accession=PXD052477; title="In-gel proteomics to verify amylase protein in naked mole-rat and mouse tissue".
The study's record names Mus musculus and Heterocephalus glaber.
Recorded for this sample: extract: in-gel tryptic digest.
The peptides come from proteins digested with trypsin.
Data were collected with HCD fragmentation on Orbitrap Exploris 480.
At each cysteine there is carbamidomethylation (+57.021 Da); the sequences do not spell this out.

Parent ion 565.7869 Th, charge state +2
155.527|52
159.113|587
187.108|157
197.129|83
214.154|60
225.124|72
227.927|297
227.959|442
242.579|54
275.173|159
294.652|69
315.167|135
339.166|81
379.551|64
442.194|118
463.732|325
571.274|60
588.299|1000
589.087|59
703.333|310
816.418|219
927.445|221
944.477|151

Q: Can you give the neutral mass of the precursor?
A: 1129.559 Da, from (m/z − 1.00728) × 2.

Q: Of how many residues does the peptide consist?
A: Peptide length = 10 residues.

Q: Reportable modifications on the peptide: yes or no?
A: Negative.

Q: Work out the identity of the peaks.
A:
ion	m/z
y5	588.299
a2	159.113
y8-H2O^2	463.732
y6	703.333
y8-NH3	927.445
y7	816.418
y2	275.173
b2	187.108
y8	944.477
b3	315.167
int. PSEQ	442.194
y5^2	294.652
y5-NH3	571.274

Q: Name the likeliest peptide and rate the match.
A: SVQIDPSEQK [very high]

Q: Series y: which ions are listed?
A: y2, y5, y6, y7 and y8.

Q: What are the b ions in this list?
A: b2 and b3.